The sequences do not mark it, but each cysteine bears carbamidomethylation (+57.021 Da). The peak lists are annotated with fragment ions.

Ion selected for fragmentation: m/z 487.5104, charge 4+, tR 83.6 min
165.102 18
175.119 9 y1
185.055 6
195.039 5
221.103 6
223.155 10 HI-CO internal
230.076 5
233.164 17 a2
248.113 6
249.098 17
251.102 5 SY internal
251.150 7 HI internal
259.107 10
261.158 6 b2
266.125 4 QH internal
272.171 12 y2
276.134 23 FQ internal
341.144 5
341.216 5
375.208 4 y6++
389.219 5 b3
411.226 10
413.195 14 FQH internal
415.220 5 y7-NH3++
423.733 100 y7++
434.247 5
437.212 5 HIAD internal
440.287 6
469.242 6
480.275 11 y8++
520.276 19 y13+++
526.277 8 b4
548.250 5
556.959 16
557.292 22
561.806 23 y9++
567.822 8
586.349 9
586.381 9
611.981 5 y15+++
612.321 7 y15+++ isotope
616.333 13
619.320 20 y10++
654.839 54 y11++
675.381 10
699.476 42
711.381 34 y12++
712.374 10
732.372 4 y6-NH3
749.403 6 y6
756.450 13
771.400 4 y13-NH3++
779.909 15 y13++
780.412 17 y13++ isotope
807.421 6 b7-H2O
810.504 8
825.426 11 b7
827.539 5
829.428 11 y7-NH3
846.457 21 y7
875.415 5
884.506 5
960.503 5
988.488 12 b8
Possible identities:
1. LFQHIADYLPSYARPR	0.99
Modifications: none; Monoisotopic mass: 1946.0163 Da; Mass error: -1.9 ppm; Bonds covered: 12 of 15; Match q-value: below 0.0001; Protein: Long-chain fatty acid transport protein 2 (SLC27A2, O14975); Residues: 542-557; Species: Homo sapiens; Observed mass: 1946.012 Da; Order taken from the database: S11-R14

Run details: Taxonomy: Homo sapiens. Conditions of this sample: material: retinal pigment epithelium, organelle-enriched fraction; clinical group: no AMD (Minnesota Grading System stage 1). For digestion, trypsin was used. Analysis was carried out on Orbitrap Fusion Lumos.